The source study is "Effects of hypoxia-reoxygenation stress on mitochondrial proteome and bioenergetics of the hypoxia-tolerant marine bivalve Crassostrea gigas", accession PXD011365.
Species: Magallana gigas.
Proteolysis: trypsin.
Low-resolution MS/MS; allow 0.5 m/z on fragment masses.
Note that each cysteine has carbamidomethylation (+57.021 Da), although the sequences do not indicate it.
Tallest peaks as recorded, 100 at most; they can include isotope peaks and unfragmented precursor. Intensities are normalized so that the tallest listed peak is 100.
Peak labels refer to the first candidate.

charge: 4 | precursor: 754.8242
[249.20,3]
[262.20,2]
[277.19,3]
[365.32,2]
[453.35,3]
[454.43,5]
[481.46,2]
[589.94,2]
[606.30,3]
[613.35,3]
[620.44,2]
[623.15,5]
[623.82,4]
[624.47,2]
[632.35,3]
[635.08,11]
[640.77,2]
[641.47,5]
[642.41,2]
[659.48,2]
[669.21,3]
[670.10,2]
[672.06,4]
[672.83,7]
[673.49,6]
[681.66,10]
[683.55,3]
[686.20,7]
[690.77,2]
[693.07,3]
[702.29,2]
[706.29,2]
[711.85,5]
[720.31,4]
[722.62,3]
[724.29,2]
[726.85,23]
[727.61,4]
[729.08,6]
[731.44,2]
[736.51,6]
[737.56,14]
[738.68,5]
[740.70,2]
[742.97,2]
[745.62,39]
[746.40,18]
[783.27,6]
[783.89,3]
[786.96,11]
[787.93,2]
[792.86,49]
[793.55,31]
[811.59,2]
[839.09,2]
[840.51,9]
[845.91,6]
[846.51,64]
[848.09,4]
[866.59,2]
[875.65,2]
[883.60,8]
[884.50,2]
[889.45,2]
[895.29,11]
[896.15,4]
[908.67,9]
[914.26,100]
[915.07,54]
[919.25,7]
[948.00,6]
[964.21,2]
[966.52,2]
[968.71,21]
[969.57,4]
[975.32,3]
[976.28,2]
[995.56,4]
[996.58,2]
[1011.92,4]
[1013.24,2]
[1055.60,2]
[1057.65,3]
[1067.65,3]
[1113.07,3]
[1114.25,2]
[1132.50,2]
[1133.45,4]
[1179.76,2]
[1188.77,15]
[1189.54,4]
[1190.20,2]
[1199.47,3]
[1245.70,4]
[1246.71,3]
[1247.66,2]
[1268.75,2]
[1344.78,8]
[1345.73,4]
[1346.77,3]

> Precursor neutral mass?
From (m/z − 1.00728) × 4 we get 3015.268 Da.

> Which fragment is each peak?
m/z 914.26: y24³⁺
m/z 846.51: y22³⁺
m/z 792.86: y21³⁺
m/z 745.62: b13-H2O²⁺ or y13-H2O²⁺
m/z 968.71: y25³⁺
m/z 1188.77: y21²⁺
m/z 895.29: y23³⁺
m/z 840.51: y22-NH3³⁺ or y22-H2O³⁺
m/z 883.60: y16²⁺
m/z 948.00: y17²⁺
m/z 720.31: b6-H2O
m/z 1011.92: y18²⁺
m/z 249.20: a2
m/z 1113.07: b19²⁺
m/z 277.19: b2
m/z 620.44: y5
m/z 262.20: y2

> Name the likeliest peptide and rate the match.
IYGFCPQQQEAEGENKDDDGDTKEDK
Confidence in the match: high, 99%

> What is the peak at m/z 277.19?
m/z 277.19 = b2; the first 2 residues (IY), charge 1+.